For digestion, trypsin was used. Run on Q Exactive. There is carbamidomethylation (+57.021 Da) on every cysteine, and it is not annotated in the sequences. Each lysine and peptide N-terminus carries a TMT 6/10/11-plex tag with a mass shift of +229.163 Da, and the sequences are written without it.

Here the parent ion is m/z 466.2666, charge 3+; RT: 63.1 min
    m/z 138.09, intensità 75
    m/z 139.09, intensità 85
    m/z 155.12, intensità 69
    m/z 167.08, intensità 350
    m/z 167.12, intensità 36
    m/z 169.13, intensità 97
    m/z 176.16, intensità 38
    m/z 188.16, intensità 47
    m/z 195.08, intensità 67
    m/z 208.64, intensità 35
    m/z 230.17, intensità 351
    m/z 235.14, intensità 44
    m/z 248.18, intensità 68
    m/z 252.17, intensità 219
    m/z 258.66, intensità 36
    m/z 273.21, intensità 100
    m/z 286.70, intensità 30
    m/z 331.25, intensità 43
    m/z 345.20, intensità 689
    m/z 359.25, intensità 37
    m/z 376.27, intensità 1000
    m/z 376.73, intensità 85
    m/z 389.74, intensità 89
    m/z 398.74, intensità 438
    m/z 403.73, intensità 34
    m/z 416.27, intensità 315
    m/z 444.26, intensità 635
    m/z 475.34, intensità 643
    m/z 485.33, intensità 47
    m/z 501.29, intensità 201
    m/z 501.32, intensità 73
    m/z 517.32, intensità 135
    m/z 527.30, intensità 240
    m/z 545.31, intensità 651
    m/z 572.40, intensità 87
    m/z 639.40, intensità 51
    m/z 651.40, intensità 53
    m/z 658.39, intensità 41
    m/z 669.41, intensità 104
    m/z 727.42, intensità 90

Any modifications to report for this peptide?
Yes. Mods: phosphorylation on S5.

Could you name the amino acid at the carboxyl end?
Lysine, symbol K.

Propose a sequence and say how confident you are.
DVTLS[Phospho]PVK
Reliability: high, 99%
Not ruled out: -

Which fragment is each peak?
- 230.17: intact tag
- 286.70: y3^2
- 345.20: b1
- 359.25: y1-17
- 376.27: y1
- 416.27: a2
- 444.26: b2
- 475.34: y2
- 517.32: a3
- 527.30: b3-18
- 545.31: b3
- 572.40: y3
- 658.39: b4
- 727.42: b5-98